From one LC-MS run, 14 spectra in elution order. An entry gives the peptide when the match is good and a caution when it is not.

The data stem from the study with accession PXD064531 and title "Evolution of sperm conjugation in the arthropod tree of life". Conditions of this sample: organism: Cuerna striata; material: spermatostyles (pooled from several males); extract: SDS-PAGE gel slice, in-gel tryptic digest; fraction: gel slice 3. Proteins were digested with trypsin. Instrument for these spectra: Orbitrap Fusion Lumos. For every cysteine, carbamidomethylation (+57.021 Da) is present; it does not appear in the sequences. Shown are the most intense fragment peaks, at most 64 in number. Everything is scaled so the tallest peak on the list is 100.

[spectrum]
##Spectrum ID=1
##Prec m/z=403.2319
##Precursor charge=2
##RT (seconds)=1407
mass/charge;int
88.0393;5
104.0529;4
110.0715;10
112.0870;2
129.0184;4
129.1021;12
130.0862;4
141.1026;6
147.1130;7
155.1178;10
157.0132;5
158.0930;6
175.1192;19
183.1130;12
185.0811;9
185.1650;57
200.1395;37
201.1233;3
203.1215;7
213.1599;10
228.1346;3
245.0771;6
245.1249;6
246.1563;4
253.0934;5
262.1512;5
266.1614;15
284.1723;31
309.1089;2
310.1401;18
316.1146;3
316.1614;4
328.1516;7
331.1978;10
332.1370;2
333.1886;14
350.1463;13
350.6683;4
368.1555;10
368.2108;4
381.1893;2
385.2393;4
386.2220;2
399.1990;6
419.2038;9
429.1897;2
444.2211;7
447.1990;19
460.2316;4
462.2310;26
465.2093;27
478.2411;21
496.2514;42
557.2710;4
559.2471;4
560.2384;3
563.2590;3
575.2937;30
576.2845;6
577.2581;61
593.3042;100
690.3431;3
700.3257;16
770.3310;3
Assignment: IVPPDHK (90%)
Monoisotopic mass: 804.4494 Da
Explained intensity: 51%
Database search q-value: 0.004
Residues whose order the peaks leave open: I1-V2
Marked peaks: 593.3042 = y5, 185.1650 = a2, 496.2514 = y4, 284.1723 = y2, 575.2937 = y5-H2O, 478.2411 = y4-H2O, 447.1990 = internal PPDH, 310.1401 = internal PPD, 266.1614 = y2-H2O, 350.1463 = internal PDH, 129.1021 = y1-H2O, 110.0715 = imm. H, 213.1599 = b2, 147.1130 = y1, 399.1990 = y3, 88.0393 = imm. D, 253.0934 = internal DH, 130.0862 = y1-NH3, 381.1893 = y3-H2O

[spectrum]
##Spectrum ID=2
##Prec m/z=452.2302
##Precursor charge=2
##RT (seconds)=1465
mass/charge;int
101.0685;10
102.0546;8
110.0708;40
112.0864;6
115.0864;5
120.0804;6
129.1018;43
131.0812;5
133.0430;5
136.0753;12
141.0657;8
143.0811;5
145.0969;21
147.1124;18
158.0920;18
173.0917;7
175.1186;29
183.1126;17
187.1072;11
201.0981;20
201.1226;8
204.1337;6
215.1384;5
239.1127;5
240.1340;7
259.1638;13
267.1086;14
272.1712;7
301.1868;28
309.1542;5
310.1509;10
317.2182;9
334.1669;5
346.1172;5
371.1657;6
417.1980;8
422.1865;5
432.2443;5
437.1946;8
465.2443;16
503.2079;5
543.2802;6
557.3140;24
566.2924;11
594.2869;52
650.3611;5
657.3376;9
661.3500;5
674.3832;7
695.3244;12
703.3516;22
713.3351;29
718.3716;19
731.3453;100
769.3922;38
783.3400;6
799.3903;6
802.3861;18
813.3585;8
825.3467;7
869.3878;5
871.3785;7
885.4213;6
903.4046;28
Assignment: NAGTQDGLK (85%); anything else (15%)
Monoisotopic mass: 902.4458 Da
Explained intensity: 14%
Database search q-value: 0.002
Residues whose order the peaks leave open: N1-A2, T4-Q5, G7-L8
Marked peaks: 129.1018 = y1-H2O, 718.3716 = y7, 158.0920 = a2, 147.1124 = y1, 317.2182 = y3, 543.2802 = y5-NH3, 661.3500 = y6, 432.2443 = y4

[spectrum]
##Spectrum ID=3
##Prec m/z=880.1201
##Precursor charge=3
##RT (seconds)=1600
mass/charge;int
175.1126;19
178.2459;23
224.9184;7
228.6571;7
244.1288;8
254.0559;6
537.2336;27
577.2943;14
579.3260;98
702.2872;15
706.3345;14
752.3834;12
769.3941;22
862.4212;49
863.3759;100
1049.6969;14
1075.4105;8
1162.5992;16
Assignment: no confident match

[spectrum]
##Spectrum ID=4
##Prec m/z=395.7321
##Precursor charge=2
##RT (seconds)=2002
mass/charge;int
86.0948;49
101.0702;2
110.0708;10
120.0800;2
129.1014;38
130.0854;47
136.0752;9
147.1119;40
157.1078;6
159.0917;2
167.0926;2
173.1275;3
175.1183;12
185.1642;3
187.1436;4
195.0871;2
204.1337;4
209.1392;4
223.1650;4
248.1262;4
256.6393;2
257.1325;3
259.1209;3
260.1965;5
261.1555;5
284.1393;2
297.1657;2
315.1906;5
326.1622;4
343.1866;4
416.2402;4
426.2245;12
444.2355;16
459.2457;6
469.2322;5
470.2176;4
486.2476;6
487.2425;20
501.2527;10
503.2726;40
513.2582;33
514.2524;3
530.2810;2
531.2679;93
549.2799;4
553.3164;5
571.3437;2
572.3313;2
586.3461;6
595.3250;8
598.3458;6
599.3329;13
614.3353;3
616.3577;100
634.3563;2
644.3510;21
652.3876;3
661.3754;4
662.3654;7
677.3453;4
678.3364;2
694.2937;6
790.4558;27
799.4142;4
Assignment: none found

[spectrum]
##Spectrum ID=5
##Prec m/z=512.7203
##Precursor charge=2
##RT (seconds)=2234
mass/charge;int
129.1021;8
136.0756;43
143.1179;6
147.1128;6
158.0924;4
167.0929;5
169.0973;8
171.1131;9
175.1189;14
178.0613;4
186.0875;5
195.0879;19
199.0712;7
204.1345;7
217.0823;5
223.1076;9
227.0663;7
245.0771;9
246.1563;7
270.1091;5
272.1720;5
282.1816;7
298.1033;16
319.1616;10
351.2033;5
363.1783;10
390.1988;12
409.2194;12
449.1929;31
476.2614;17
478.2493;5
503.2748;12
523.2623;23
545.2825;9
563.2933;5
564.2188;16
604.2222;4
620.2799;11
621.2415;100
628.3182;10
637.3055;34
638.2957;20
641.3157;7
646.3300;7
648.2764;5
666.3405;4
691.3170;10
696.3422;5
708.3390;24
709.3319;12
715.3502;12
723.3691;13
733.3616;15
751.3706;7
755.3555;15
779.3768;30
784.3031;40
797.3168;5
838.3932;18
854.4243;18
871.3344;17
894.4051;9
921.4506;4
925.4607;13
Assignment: unknown
Seems to contain ions of: EDAANNYAR [z=2] - 175.1189 = y1, 245.0771 = b2, 246.1563 = y2, 409.2194 = y3, 523.2623 = y4, 637.3055 = y5, 708.3390 = y6, 779.3768 = y7, 894.4051 = y8

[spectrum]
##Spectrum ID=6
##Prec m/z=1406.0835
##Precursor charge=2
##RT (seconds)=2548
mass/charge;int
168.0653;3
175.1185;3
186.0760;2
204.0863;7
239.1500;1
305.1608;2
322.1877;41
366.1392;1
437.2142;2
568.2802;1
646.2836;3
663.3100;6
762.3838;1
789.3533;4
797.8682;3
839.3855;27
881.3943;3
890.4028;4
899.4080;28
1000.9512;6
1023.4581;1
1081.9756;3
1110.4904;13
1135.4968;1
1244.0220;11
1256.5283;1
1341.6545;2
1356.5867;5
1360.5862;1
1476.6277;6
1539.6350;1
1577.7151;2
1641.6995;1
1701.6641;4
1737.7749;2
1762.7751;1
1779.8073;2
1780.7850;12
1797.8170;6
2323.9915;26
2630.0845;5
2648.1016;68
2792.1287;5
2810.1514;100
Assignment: unknown

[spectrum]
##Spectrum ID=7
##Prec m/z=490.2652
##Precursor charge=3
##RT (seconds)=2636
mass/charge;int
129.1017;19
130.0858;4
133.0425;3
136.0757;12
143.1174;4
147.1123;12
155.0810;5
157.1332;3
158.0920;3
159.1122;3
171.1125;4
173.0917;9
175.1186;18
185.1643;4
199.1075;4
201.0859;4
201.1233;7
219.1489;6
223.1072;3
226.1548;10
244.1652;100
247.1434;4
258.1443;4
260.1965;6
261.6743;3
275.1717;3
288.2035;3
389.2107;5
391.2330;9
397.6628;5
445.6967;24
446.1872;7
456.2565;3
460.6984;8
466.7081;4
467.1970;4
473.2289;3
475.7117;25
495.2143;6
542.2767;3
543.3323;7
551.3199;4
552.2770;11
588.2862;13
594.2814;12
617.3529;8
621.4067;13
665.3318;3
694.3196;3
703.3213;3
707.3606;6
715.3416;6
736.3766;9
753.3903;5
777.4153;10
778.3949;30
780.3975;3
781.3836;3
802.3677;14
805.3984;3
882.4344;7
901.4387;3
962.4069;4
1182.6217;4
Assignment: QTKPLVSYYNQK (90%)
Monoisotopic mass: 1467.7722 Da
Explained intensity: 18%
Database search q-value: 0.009
Residues whose order the peaks leave open: Q1-L5
Marked peaks: 129.1017 = y1-H2O, 802.3677 = y6, 136.0757 = imm. Y, 147.1123 = y1, 552.2770 = y4, 715.3416 = y5, 389.2107 = y3, 551.3199 = b5-NH3, 130.0858 = y1-NH3, 258.1443 = y2-NH3, 275.1717 = y2, 901.4387 = y7

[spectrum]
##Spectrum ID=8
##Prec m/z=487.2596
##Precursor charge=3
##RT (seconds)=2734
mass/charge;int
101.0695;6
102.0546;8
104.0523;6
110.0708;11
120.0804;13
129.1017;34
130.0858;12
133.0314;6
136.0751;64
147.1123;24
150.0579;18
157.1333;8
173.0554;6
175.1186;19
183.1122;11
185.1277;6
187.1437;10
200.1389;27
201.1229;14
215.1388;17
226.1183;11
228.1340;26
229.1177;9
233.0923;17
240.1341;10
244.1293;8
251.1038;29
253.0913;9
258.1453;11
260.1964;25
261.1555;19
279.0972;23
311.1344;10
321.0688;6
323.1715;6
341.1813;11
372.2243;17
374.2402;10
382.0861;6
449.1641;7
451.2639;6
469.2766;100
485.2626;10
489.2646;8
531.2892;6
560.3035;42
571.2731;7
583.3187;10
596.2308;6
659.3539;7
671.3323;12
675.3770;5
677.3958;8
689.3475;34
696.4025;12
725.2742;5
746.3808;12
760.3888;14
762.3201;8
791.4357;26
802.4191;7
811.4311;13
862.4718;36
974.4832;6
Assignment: unknown
Seems to contain ions of: YDLNPPQK [z=2] - 147.1123 = y1, 279.0972 = b2, 372.2243 = y3, 469.2766 = y4, 583.3187 = y5, 696.4025 = y6, 811.4311 = y7

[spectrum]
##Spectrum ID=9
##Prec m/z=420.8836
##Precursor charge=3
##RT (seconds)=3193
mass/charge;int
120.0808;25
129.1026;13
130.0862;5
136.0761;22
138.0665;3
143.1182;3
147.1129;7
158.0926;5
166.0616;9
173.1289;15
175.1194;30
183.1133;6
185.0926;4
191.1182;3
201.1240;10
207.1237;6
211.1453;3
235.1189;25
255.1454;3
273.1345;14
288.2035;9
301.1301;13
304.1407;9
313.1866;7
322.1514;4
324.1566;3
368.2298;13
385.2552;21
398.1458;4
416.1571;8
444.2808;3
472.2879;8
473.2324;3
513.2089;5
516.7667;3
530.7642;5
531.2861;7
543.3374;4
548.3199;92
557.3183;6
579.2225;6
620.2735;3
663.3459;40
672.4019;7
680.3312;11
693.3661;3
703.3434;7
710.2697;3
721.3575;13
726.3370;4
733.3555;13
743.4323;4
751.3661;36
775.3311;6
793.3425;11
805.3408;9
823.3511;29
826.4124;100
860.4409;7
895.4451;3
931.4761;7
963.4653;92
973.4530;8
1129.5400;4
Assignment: none found

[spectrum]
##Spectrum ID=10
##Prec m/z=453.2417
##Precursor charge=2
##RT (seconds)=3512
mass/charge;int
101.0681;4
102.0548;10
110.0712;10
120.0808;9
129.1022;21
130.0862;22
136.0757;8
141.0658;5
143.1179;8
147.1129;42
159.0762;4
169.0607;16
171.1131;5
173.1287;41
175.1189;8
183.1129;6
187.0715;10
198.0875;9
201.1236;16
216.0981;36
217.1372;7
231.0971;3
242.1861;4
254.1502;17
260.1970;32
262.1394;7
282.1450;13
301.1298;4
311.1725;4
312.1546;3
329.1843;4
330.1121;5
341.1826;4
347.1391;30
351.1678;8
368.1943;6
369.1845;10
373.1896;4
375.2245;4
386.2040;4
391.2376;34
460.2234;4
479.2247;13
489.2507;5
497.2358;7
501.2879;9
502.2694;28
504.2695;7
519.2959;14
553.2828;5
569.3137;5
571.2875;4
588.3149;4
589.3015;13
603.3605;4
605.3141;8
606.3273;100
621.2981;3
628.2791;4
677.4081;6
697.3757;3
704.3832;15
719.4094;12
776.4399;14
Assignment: EGLAQM(+15.99)LK (90%)
Monoisotopic mass: 904.4688 Da
Explained intensity: 45%
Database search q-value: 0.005
Residues whose order the peaks leave open: A4-M6
Marked peaks: 606.3273 = y5, 147.1129 = y1, 260.1970 = y2, 347.1391 = internal AQM(+15.99), 130.0862 = y1-NH3, 129.1022 = y1-H2O, 169.0607 = b2-H2O, 776.4399 = y7, 589.3015 = y5-NH3, 282.1450 = b3-H2O, 719.4094 = y6, 187.0715 = b2, 102.0548 = a1, 242.1861 = y2-H2O, 460.2234 = internal LAQM(+15.99), 159.0762 = a2, 628.2791 = b6-H2O

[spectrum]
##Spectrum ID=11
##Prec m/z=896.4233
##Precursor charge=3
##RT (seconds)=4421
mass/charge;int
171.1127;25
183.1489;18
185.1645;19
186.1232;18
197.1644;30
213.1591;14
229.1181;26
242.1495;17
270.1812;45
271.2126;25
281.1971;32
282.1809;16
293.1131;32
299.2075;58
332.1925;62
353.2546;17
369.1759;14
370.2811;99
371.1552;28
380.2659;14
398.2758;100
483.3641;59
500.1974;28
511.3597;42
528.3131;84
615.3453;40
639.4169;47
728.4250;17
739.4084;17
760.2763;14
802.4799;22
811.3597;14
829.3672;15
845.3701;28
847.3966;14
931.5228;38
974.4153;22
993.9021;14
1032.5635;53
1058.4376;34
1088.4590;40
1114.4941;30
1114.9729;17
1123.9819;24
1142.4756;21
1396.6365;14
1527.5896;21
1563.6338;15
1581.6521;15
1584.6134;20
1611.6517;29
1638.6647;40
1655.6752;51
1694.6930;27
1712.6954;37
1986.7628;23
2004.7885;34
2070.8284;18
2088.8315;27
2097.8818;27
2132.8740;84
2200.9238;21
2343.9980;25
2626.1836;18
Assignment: no confident match

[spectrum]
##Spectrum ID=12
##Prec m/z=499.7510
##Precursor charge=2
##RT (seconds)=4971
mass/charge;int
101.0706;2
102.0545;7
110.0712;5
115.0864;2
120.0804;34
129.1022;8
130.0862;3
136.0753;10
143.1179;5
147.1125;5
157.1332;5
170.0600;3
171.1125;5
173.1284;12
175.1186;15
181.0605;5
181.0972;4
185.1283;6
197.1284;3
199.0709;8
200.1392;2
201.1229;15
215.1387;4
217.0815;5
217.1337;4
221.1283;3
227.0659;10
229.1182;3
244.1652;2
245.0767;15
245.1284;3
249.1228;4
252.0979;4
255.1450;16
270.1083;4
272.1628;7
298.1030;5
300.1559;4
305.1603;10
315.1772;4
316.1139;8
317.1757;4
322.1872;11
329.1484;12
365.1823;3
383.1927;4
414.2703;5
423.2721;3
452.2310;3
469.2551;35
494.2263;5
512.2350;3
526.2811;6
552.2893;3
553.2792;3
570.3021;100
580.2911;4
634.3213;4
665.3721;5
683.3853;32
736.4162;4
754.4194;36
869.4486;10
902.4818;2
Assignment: unknown

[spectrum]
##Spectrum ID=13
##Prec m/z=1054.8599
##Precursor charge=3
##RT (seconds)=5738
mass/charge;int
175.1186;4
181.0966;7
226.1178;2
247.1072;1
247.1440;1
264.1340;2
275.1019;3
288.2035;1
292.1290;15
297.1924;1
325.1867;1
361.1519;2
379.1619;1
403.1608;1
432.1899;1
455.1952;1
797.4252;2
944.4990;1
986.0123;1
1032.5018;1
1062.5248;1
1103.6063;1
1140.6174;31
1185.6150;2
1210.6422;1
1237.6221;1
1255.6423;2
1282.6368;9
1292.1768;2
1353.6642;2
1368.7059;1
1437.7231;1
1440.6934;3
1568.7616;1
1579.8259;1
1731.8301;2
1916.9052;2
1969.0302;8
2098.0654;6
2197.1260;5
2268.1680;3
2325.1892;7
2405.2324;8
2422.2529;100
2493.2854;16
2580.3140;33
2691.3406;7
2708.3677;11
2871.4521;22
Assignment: no confident match

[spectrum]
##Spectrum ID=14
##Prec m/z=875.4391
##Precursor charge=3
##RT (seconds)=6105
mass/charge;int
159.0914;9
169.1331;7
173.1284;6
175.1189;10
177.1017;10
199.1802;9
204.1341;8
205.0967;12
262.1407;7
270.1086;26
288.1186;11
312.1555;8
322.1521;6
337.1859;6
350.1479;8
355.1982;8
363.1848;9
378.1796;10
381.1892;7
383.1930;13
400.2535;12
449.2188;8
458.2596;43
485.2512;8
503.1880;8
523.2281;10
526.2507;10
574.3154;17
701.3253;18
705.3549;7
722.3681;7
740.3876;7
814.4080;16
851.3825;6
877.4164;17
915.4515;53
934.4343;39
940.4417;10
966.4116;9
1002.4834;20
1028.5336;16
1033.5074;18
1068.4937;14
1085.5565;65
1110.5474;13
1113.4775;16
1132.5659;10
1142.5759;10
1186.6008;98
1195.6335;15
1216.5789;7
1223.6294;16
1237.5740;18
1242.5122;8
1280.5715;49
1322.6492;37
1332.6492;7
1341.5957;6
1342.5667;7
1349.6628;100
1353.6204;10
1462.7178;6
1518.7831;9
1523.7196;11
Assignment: APIASNSVFDYDLVVVGGGSGGLACAK (90%)
Monoisotopic mass: 2623.2952 Da
Explained intensity: 17%
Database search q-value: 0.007
Residues whose order the peaks leave open: A1-V8, F9-D10, Y11-D12, L13-V14, G18-L23, C25-K27
Marked peaks: 1280.5715 = b12, 934.4343 = y11, 1002.4834 = b10, 1033.5074 = y12, 877.4164 = y10, 1132.5659 = y13, 378.1796 = y3, 449.2188 = y4, 722.3681 = b8-H2O, 740.3876 = b8